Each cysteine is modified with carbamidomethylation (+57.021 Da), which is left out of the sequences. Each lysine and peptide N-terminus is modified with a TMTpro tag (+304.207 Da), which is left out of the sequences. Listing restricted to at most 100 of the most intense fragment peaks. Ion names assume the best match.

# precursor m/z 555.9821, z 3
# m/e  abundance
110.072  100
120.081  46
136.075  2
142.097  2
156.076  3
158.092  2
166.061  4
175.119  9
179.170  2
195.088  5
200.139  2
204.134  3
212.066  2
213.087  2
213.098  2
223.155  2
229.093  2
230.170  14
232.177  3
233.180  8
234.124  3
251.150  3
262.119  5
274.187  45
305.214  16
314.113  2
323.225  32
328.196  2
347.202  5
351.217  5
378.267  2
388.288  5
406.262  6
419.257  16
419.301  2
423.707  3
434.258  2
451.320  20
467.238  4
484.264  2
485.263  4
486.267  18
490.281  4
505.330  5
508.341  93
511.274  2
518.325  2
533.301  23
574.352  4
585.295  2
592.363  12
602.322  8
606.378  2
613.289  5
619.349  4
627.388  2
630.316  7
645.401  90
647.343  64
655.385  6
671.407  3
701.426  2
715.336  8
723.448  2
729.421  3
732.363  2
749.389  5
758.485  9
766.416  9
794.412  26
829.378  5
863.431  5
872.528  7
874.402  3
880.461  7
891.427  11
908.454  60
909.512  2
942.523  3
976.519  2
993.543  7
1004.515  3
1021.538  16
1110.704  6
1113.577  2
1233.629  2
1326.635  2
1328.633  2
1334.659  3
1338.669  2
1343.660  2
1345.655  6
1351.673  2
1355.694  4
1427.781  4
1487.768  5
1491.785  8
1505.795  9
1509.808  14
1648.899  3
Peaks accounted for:
451.32 y1
508.34 y2
645.40 y3
758.49 y4
872.53 y5
419.26 b1
533.30 b2
647.34 b3
794.41 b4
908.45 b5
1021.54 b6
627.39 y3-18
630.32 b3-17
891.43 b5-17
1004.52 b6-17
619.35 a3
766.42 a4
880.46 a5
993.54 a6
195.09 internal HG
223.16 internal IH-28
229.09 internal NN
234.12 internal NF-28
251.15 internal IH
262.12 internal NF
110.07 imm H
120.08 imm F
305.21 tag ion
Interpretation: NNNFNIHGK
Conf.: confident, 99%
Other possibilities: none close
PTMs: only the fixed ones; Chemical formula: C61[13C]14H118N18[15N]4O20; Precursor mass error: +0.1 ppm; Bond coverage: 8 of 8; Protein match: N-acetylglucosamine-6-sulfatase (GNS, A0A9F2R1G9); Residues: 261-269; Residues the ladder does not order: none

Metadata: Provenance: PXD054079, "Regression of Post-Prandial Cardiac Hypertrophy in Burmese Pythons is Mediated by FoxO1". Sample: Python bivittatus. The sample: material: heart ventricle tissue; mixed: pooled feeding timepoints (TMT multiplex). Cleaved with trypsin. The measurements were made on Q Exactive HF-X. Processing: isotope clusters collapsed and converted to charge 1; other peaks left as measured.